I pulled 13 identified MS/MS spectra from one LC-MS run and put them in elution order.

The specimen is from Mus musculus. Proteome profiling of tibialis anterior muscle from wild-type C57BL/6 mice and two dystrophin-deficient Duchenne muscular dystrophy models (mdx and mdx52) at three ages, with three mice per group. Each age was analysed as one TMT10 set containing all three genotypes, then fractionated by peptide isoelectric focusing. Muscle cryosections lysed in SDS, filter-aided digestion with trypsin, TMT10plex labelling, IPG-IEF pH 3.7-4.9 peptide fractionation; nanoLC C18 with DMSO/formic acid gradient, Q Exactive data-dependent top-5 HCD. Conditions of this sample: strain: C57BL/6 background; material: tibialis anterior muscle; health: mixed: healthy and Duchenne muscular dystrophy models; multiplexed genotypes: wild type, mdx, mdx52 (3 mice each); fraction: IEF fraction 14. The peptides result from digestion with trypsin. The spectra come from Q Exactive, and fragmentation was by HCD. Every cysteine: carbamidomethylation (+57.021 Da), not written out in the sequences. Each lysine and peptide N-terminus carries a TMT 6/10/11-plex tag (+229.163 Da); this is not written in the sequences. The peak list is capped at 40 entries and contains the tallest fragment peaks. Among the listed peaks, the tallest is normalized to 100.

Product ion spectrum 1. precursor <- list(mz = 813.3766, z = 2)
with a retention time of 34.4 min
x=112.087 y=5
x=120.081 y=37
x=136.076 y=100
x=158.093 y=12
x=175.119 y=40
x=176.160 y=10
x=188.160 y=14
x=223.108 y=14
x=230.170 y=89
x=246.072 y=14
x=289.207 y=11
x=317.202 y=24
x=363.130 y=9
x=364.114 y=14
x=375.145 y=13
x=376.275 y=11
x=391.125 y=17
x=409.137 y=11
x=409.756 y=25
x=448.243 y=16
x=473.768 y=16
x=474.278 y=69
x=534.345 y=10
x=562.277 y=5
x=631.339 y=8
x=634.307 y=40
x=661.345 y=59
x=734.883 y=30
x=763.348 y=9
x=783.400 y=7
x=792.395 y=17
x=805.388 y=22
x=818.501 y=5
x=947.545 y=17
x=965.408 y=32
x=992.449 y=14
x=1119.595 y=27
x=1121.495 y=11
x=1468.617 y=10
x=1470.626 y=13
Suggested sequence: SMADESDVGICGR
Probability: 0.99
Fragment matches: y1 = 175.119 | y5 = 562.277 | y6 = 661.345 | y9 = 992.449 | b1 = 317.202 | b2 = 448.243 | b4 = 634.307 | b5 = 763.348 | b7 = 965.408 | b9 = 1121.495 | y1-NH3 = 158.093 | y3-NH3 = 375.145 | a1 = 289.207 | Imm-R-NH3 = 112.087 | tag ion = 230.170

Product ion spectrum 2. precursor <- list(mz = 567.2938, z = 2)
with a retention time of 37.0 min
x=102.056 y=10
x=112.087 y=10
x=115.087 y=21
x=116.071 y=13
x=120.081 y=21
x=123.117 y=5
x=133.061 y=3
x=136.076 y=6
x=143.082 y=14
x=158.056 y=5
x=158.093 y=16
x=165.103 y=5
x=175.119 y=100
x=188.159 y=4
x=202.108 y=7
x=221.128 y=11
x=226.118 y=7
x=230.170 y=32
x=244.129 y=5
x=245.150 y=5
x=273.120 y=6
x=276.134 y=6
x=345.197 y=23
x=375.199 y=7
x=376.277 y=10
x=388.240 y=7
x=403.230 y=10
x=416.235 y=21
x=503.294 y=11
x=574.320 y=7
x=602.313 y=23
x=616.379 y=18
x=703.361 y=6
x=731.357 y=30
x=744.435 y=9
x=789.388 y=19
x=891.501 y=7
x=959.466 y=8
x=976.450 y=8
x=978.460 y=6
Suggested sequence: DAWEIDR
Probability: 0.95
Fragment matches: y1 = 175.119 | y3 = 403.230 | y6 = 789.388 | b1 = 345.197 | b2 = 416.235 | b3 = 602.313 | b4 = 731.357 | b6 = 959.466 | y1-NH3 = 158.093 | y2-NH3 = 273.120 | a2 = 388.240 | a3 = 574.320 | a4 = 703.361 | Imm-E = 102.056 | Imm-R-NH3 = 112.087 | tag ion = 230.170

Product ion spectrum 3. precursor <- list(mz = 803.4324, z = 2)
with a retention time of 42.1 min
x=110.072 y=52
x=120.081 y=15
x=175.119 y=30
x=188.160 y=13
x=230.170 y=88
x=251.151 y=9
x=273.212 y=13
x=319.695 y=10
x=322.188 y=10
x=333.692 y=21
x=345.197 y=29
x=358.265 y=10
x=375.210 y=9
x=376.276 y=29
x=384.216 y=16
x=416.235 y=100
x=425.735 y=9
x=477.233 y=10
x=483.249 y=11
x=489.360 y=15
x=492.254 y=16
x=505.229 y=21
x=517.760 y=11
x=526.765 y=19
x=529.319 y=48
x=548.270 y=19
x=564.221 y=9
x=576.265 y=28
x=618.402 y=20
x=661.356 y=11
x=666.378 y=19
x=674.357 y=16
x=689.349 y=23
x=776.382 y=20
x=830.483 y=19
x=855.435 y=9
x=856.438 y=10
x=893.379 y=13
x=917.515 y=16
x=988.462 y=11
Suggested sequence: DCALSPDELK
Probability: 0.99
Fragment matches: y1 = 376.276 | y2 = 489.360 | y3 = 618.402 | y5 = 830.483 | y6 = 917.515 | b1 = 345.197 | b2 = 505.229 | b3 = 576.265 | b4 = 689.349 | b5 = 776.382 | b7 = 988.462 | y1-H2O = 358.265 | a2 = 477.233 | a3 = 548.270 | a4 = 661.356 | tag ion = 230.170

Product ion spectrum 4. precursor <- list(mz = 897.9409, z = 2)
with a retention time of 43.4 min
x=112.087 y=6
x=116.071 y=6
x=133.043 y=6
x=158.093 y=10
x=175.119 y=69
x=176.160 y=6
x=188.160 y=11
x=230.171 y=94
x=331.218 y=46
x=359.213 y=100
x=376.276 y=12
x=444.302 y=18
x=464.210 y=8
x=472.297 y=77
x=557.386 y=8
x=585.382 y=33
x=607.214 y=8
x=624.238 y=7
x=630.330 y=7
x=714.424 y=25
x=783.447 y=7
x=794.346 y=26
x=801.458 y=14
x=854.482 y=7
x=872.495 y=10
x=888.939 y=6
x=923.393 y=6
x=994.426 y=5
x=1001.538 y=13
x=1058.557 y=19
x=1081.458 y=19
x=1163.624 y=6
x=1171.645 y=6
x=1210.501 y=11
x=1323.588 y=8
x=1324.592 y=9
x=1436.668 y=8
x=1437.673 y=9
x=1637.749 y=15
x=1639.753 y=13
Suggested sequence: ELIESAEGICSSDR
Probability: 0.99
Fragment matches: y1 = 175.119 | y4 = 464.210 | y5 = 624.238 | y7 = 794.346 | y8 = 923.393 | y9 = 994.426 | y10 = 1081.458 | y11 = 1210.501 | y12 = 1323.588 | y13 = 1436.668 | b1 = 359.213 | b2 = 472.297 | b3 = 585.382 | b4 = 714.424 | b5 = 801.458 | b6 = 872.495 | b7 = 1001.538 | b8 = 1058.557 | b9 = 1171.645 | y1-NH3 = 158.093 | y5-NH3 = 607.214 | b5-H2O = 783.447 | b6-H2O = 854.482 | a1 = 331.218 | a2 = 444.302 | a3 = 557.386 | precursor-H2O(2+) = 888.939 | Imm-R-NH3 = 112.087 | Imm-C(cam) = 133.043 | tag ion = 230.171 | y12 M+1 = 1324.592 | y13 M+1 = 1437.673

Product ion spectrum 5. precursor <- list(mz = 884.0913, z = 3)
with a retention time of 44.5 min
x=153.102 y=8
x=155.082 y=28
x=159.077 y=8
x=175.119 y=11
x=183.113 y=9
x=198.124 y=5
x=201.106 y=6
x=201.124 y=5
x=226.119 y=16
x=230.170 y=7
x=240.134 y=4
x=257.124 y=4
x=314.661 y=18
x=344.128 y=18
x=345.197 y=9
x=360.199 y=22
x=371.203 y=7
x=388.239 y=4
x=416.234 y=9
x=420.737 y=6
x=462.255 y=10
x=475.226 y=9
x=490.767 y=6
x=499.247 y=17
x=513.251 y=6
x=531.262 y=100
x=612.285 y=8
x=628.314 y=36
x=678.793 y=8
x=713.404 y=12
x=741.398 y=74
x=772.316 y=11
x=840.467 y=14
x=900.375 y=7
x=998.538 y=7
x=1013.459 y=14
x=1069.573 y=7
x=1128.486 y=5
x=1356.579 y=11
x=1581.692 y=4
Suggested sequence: DADPLVTGAPGAPMDLQCHDANR
Probability: 0.99
Fragment matches: y1 = 175.119 | y3 = 360.199 | y4 = 475.226 | y5 = 612.285 | y6 = 772.316 | y7 = 900.375 | y8 = 1013.459 | y9 = 1128.486 | y11 = 1356.579 | y11(2+) = 678.793 | y14 = 1581.692 | b1 = 345.197 | b2 = 416.234 | b3 = 531.262 | b4 = 628.314 | b5 = 741.398 | b6 = 840.467 | b8 = 998.538 | b9 = 1069.573 | b3-H2O = 513.251 | a2 = 388.239 | a5 = 713.404 | internal-PG = 155.082 | internal-TG = 159.077 | internal-VT-H2O = 183.113 | internal-VT = 201.124 | internal-GAP = 226.119 | internal-PMD = 344.128 | tag ion = 230.170

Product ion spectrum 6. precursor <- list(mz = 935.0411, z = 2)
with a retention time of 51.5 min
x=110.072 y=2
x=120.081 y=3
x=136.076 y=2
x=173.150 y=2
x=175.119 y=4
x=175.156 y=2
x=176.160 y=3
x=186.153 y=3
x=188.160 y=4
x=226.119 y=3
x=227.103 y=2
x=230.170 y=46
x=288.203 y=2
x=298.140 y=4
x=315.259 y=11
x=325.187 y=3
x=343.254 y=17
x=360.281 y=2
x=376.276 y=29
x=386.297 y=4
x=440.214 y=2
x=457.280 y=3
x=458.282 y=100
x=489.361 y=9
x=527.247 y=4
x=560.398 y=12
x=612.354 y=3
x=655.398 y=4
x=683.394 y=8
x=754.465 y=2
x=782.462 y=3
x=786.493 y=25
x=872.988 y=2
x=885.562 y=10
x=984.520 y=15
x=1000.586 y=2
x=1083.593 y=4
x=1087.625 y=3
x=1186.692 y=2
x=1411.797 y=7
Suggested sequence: LDPGAVSDVPEAIK
Probability: 0.99
Fragment matches: y1 = 376.276 | y2 = 489.361 | y3 = 560.398 | y5 = 786.493 | y6 = 885.562 | y7 = 1000.586 | y8 = 1087.625 | y9 = 1186.692 | y12 = 1411.797 | b1 = 343.254 | b2 = 458.282 | b4 = 612.354 | b5 = 683.394 | b6 = 782.462 | b8 = 984.520 | b9 = 1083.593 | a1 = 315.259 | a5 = 655.398 | a6 = 754.465 | internal-PGA = 226.119 | internal-PE = 227.103 | internal-PEA = 298.140 | internal-PGAV = 325.187 | internal-PGAVSD = 527.247 | tag ion = 230.170

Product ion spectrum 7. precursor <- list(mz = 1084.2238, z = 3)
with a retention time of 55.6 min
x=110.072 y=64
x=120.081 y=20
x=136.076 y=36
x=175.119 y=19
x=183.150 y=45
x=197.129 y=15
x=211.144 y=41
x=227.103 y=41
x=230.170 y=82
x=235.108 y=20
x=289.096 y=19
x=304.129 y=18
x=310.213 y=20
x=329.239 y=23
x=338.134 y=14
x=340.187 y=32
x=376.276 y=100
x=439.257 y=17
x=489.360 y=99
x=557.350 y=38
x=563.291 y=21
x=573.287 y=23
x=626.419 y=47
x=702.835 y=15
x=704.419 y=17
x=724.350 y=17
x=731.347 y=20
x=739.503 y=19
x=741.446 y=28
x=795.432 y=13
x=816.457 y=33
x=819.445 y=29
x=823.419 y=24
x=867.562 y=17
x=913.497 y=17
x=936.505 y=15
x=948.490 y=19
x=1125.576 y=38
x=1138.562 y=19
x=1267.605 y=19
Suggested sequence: VIDFDENTALDDTEEGSFRQLHLK
Probability: 0.90
Fragment matches: y1 = 376.276 | y2 = 489.360 | y3 = 626.419 | y4 = 739.503 | y5 = 867.562 | b1 = 329.239 | b3 = 557.350 | b4 = 704.419 | b5 = 819.445 | b6 = 948.490 | internal-SF = 235.108 | Imm-H = 110.072 | Imm-F = 120.081 | tag ion = 230.170

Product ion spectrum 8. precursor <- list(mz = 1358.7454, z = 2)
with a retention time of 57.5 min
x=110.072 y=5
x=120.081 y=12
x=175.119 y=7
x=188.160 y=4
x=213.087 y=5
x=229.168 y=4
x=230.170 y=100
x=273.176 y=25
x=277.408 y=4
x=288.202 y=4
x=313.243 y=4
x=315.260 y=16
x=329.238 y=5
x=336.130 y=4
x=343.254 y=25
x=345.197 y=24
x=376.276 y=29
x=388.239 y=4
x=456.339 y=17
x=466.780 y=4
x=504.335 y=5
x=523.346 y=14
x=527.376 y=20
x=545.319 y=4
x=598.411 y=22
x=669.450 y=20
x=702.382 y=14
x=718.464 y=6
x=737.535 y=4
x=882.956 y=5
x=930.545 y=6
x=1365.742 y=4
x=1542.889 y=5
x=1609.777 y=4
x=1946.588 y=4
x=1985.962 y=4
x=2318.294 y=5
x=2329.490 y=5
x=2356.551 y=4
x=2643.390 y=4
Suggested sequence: LLAAALGYSEQPDVEPDTLQK
Probability: 0.90
Fragment matches: y1 = 376.276 | y2 = 504.335 | y4 = 718.464 | y6 = 930.545 | b1 = 343.254 | b2 = 456.339 | b3 = 527.376 | b4 = 598.411 | b5 = 669.450 | a1 = 315.260 | tag ion = 230.170

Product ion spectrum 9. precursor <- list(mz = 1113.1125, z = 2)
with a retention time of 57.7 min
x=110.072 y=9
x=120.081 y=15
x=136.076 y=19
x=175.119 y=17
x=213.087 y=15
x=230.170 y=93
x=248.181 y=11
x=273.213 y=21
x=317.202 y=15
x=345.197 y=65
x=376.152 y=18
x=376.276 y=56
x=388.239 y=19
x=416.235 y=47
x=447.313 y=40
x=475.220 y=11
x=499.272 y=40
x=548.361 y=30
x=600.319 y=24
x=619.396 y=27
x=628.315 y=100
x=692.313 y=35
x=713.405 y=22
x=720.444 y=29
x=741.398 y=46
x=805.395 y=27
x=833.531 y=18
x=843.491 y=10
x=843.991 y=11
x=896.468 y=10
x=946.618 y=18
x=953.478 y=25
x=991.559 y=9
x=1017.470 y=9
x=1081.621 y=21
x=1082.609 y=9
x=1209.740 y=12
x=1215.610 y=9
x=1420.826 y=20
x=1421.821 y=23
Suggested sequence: DAM(ox)ELPDYVLLTATAK
Probability: 0.99
Fragment matches: y1 = 376.276 | y2 = 447.313 | y3 = 548.361 | y4 = 619.396 | y5 = 720.444 | y6 = 833.531 | y7 = 946.618 | y11 = 1420.826 | b1 = 345.197 | b2 = 416.235 | b4 = 692.313 | b5 = 805.395 | b7 = 1017.470 | b3-CH4SO = 499.272 | b4-CH4SO = 628.315 | b5-CH4SO = 741.398 | b7-CH4SO = 953.478 | b9-CH4SO = 1215.610 | a1 = 317.202 | a2 = 388.239 | internal-PD = 213.087 | internal-PDY = 376.152 | internal-PDYV = 475.220 | Imm-Y = 136.076 | tag ion = 230.170 | y11 M+1 = 1421.821

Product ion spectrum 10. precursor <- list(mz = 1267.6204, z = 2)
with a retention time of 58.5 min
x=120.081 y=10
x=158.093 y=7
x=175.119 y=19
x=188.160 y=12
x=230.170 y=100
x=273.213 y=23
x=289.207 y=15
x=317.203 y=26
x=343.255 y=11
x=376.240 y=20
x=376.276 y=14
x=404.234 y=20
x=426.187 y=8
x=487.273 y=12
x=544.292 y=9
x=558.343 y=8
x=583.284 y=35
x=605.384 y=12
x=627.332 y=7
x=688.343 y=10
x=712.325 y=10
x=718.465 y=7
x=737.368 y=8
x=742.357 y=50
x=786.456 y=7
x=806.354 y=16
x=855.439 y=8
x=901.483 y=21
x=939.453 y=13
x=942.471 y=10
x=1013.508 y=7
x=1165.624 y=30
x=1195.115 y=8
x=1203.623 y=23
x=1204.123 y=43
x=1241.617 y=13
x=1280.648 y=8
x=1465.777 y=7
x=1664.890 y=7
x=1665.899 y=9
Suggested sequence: SSM(ox)GM(ox)DISAIDLINIESFSSR
Probability: 0.90
Fragment matches: y1 = 175.119 | y5 = 583.284 | y6 = 712.325 | y8 = 939.453 | y10 = 1165.624 | y11 = 1280.648 | y15 = 1664.890 | b1 = 317.203 | b2 = 404.234 | y1-NH3 = 158.093 | b3-CH4SO = 487.273 | b4-CH4SO = 544.292 | b6-CH4SO = 806.354 | a1 = 289.207 | a2 = 376.240 | Imm-F = 120.081 | tag ion = 230.170 | y15 M+1 = 1665.899

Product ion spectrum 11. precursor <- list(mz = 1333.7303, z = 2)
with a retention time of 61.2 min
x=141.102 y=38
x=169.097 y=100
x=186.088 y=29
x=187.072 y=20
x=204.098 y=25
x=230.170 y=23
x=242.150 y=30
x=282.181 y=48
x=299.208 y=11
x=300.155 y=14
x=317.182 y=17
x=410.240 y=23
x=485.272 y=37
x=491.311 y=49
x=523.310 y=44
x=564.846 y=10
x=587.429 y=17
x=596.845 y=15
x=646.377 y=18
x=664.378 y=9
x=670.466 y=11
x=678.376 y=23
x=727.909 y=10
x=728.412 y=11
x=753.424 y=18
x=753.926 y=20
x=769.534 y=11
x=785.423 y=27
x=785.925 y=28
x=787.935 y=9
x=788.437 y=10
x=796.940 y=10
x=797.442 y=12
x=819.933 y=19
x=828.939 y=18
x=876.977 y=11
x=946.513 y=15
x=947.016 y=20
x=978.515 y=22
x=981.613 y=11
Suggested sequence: KM(ox)VPDFYVDSIADLLPALQG
Probability: 0.90
Fragment matches: y2 = 204.098 | y3 = 317.182 | y5 = 485.272 | b1 = 587.429 | b10(2+) = 828.939 | b13(2+) = 978.515 | y2-H2O = 186.088 | y2-NH3 = 187.072 | y3-NH3 = 300.155 | b2-CH4SO = 670.466 | b3-CH4SO = 769.534 | b5-CH4SO = 981.613 | b10-H2O(2+) = 819.933 | b11-NH3(2+) = 876.977 | internal-LPA = 282.181 | internal-PALQ = 410.240 | tag ion = 230.170

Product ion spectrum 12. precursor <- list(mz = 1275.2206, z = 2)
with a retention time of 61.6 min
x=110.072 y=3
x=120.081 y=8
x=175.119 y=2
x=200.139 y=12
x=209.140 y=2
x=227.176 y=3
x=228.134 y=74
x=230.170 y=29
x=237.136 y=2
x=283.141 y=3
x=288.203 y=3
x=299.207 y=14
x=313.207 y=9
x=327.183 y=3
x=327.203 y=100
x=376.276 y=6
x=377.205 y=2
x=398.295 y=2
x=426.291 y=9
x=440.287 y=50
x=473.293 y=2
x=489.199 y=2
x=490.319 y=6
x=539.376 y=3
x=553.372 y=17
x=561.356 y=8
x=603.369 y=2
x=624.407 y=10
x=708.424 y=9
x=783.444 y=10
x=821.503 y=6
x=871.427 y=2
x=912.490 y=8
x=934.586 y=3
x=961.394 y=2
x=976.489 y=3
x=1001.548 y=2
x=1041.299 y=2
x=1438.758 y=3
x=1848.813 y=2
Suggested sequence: M(ox)LLEDELQDAVLLLFANK
Probability: 0.90
Fragment matches: y1 = 376.276 | y2 = 490.319 | y3 = 561.356 | y4 = 708.424 | y5 = 821.503 | y6 = 934.586 | b1 = 377.205 | b3 = 603.369 | b6 = 976.489 | y2-NH3 = 473.293 | b2-CH4SO = 426.291 | b3-CH4SO = 539.376 | b5-CH4SO = 783.444 | b6-CH4SO = 912.490 | b11-CH4SO = 1438.758 | Imm-F = 120.081 | tag ion = 230.170

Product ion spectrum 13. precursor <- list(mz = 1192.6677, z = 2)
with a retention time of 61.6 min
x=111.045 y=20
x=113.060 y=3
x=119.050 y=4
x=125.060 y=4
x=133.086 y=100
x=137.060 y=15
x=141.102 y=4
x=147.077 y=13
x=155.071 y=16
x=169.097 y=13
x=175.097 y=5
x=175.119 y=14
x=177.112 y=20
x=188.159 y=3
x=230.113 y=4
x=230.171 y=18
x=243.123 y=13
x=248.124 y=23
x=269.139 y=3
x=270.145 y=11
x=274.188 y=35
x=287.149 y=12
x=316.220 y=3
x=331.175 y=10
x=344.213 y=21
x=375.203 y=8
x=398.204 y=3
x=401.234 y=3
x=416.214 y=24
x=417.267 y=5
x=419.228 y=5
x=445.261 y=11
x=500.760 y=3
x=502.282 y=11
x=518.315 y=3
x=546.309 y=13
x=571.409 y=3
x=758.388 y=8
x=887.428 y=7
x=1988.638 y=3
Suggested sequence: NTTPDELLSAVLTAVLQDVR
Probability: 0.90
Fragment matches: y1 = 175.119 | y2 = 274.188 | b1 = 344.213 | b2 = 445.261 | b3 = 546.309 | b5 = 758.388 | b6 = 887.428 | a1 = 316.220 | a2 = 417.267 | a3 = 518.315 | tag ion = 230.171